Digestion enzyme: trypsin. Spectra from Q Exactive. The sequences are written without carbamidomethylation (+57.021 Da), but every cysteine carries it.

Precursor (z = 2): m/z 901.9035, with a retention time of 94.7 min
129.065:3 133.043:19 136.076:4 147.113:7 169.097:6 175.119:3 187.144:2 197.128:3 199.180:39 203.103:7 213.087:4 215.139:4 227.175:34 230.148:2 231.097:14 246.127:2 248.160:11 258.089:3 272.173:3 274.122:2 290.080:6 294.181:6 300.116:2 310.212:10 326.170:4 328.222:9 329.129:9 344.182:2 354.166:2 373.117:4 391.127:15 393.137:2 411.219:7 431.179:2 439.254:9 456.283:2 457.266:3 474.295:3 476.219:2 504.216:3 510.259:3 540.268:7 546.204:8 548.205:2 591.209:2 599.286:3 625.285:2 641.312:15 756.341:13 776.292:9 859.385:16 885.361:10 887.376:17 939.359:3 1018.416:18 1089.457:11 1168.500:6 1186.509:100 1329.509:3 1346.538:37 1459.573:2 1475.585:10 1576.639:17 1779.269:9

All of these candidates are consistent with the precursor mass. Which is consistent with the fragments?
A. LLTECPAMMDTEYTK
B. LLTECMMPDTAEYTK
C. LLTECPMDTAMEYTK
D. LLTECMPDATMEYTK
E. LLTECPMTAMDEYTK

Best fit: A
Number of matched b and y ions: 16 for A, 11 for B, 12 for C, 11 for D and 12 for E.

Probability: 99%
Labelled peaks: {"y1": 147.113, "y2": 248.160, "y3": 411.219, "y4": 540.268, "y5": 641.312, "y6": 756.341, "y7": 887.376, "y8": 1018.416, "y9": 1089.457, "y10": 1186.509, "y11": 1346.538, "y12": 1475.585, "y13": 1576.639, "b2": 227.175, "b3": 328.222, "b4": 457.266, "y2-H2O": 230.148, "y10-H2O": 1168.500, "y11-NH3": 1329.509, "b3-H2O": 310.212, "b4-H2O": 439.254, "b5-H2O": 599.286, "a2": 199.180, "internal-PA": 169.097, "internal-LT-CO": 187.144, "internal-LT-H2O": 197.128, "internal-TE-CO": 203.103, "internal-TE-H2O": 213.087, "internal-LT": 215.139, "internal-TE": 231.097, "internal-CP": 258.089, "internal-EC": 290.080, "internal-LTE-H2O": 326.170, "internal-CPA": 329.129, "internal-LTE": 344.182, "internal-TEC-H2O": 373.117, "internal-TEC": 391.127, "internal-PAMM": 431.179, "internal-PAMMD": 546.204, "C(cam) immonium": 133.043, "Y immonium": 136.076}